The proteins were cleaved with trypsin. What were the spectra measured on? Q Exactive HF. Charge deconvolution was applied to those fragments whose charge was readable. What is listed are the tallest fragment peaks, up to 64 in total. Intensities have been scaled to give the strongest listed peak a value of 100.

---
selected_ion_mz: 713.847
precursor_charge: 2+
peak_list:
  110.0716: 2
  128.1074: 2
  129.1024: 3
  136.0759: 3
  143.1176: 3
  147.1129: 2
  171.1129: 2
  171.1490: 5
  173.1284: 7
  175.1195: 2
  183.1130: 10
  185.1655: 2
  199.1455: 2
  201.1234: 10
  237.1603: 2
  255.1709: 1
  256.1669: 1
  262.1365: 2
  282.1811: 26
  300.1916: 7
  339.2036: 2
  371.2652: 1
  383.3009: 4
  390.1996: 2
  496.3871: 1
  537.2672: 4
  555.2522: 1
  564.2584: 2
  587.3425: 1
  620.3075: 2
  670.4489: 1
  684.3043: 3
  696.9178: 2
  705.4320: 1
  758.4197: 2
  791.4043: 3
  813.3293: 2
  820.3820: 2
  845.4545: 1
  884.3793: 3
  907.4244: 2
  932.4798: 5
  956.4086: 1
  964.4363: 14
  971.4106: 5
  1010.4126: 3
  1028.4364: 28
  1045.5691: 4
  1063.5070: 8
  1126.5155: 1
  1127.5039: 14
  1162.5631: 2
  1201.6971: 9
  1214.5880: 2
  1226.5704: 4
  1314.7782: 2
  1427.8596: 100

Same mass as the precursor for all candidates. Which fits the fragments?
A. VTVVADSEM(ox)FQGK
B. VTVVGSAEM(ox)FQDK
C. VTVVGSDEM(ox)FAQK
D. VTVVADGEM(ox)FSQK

B
Counting the matched b and y ions gives 7 for A, 13 for B, 9 for C and 7 for D.

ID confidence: firm, 99%
Assignments: {"y9": 1028.4364, "b3-H2O": 282.1811, "y10": 1127.5039, "y9-CH4SO": 964.4363, "b2": 201.1234, "b2-H2O": 183.1130, "y10-CH4SO": 1063.5070, "a2": 173.1284, "b3": 300.1916, "y8": 971.4106, "y11": 1226.5704, "y4": 537.2672, "y1-H2O": 129.1024, "y9-H2O": 1010.4126, "y5": 684.3043, "y7": 884.3793, "y1": 147.1129, "y7-CH4SO": 820.3820, "y10(2+)": 564.2584, "y2": 262.1365, "y5-CH4SO": 620.3075, "y3": 390.1996, "int VVG": 256.1669, "y10-H2O(2+)": 555.2522}